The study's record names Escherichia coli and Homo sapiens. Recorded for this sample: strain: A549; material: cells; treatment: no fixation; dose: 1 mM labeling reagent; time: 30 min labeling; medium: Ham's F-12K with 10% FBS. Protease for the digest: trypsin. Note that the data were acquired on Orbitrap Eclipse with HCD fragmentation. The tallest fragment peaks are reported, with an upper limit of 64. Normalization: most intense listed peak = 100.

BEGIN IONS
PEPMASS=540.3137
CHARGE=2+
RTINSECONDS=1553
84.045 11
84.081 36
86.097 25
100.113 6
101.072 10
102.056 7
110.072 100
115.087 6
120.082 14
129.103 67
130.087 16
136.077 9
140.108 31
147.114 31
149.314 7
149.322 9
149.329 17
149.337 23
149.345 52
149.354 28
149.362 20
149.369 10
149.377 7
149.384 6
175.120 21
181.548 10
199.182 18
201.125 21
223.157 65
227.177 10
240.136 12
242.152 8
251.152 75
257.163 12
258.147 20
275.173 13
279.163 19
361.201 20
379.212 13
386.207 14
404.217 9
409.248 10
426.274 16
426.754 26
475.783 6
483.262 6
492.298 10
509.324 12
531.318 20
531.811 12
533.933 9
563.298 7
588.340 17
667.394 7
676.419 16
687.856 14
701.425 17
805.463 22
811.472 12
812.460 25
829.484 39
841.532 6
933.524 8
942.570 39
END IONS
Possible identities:
1) HLQLK[Propionyl]EQK - very likely
Molecular formula: C48H82N14O14
Matched intensity: 63%
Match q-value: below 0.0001
Neutral mass: 1078.613 Da
Order not shown by the fragments: none
Assignments: [(84.045, "immonium E-H2O"), (84.081, "immonium K-NH3"), (86.097, "immonium L/I"), (101.072, "immonium Q"), (102.056, "immonium E"), (110.072, "immonium H"), (129.103, "y1-H2O"), (130.087, "y1-NH3"), (147.114, "y1"), (223.157, "a2"), (242.152, "int(LQ)"), (251.152, "b2"), (257.163, "y2-H2O"), (258.147, "y2-NH3"), (275.173, "y2"), (361.201, "b3-H2O"), (379.212, "b3"), (386.207, "y3-H2O"), (404.217, "y3"), (426.274, "int(QLK[Propionyl])"), (492.298, "b4"), (531.318, "prec-H2O^2+"), (588.340, "y4"), (676.419, "b5"), (701.425, "y5"), (805.463, "b6"), (811.472, "y6-H2O"), (812.460, "y6-NH3"), (829.484, "y6"), (933.524, "b7"), (942.570, "y7")]